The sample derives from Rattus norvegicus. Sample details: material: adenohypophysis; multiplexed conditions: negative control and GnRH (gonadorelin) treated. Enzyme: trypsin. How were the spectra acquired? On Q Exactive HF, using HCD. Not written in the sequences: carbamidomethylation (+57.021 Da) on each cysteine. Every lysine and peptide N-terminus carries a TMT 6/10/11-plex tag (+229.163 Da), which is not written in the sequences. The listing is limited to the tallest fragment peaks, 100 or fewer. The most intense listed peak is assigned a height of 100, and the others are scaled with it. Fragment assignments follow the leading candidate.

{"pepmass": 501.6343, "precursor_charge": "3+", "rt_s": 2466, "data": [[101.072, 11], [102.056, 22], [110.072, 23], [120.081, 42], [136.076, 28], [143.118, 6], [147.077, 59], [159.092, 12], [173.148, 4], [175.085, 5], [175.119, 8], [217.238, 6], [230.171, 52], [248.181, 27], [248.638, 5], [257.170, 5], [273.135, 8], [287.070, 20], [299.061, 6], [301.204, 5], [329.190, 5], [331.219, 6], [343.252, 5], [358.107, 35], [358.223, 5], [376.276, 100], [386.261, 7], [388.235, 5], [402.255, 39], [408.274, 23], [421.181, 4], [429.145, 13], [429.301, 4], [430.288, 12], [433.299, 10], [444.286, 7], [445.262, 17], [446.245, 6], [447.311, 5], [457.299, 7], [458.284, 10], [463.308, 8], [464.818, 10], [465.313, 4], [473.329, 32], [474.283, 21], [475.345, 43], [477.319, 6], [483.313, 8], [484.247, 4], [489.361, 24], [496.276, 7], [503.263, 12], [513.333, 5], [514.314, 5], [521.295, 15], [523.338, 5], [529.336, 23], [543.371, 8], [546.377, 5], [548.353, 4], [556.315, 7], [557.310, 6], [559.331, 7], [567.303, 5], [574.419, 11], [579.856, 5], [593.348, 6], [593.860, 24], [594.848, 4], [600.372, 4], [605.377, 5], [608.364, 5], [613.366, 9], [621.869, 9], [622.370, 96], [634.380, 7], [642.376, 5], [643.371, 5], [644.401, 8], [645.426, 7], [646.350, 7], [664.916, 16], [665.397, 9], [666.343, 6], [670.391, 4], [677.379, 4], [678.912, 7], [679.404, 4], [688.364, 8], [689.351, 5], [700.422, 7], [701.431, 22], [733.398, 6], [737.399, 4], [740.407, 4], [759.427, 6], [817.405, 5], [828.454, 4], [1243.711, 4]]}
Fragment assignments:
| m/z | ion |
|---|---|
| 622.37 | b7++ |
| 147.08 | y1 |
| 230.17 | whole tag |
| 593.86 | b6++ |
| 529.34 | b5++ |
| 408.27 | b3++ |
| 102.06 | imm(E) |
| 101.07 | imm(Q) |
| 464.82 | b4++ |
| 613.37 | b7-H2O++ |
| 678.91 | b8++ |
| 343.25 | b1 |
| 670.39 | b8-NH3++ |
Interpretation: LKDLEEGIQ 99%
Modified residues: only the fixed ones
Formula: C61[13C]8H117N13[15N]2O21
Calculated mass: 1501.8758 Da
Error: +3.5 ppm
Bond coverage: 7 of 8
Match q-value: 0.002
From protein: Somatotropin (Gh1, P01244)
Residues: 138-146
Taxon: Rattus norvegicus
Precursor neutral mass: 1501.881 Da
Cleavage: one end was not made by the enzyme
Stretches of unproven order: K2-D3